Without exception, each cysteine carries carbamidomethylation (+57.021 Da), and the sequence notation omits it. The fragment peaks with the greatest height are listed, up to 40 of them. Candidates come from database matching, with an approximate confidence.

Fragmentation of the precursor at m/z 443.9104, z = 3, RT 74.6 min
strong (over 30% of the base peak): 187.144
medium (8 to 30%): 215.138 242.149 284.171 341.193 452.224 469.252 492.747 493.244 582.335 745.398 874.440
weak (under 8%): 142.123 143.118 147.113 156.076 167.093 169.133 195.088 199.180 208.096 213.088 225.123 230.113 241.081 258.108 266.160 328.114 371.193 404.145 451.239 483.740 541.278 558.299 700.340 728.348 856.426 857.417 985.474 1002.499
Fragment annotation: 147.11: y1, 167.09: internal-GH-CO, 187.14: a2, 195.09: internal-GH, 215.14: b2, 230.11: internal-QE-CO, 242.15: internal-LQ, 258.11: internal-QE, 266.16: y2-H2O, 284.17: y2, 341.19: y3, 371.19: internal-LQE, 451.24: y4-H2O, 452.22: y4-NH3, 469.25: y4, 492.75: y8-H2O^2, 493.24: y8-NH3^2, 558.30: y9^2, 582.34: y5, 745.40: y6, 856.43: y7-H2O, 857.42: y7-NH3, 874.44: y7, 985.47: y8-NH3, 1002.50: y8
Assignment: TLLQEYLQGHK 99%
Monoisotopic mass: 1328.7089 Da; Precursor error: +0.4 ppm; Cleavages seen: 9 of 10; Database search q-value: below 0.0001; Order not shown by the fragments: T1-L2

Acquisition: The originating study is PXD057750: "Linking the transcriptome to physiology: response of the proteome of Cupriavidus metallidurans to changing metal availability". The sample was sourced from Cupriavidus metallidurans CH34. Conditions of this sample: medium: Tris-buffered mineral salt medium with sodium gluconate. Protein cleavage by trypsin. Spectra from Orbitrap Exploris 480, fragmentation method HCD.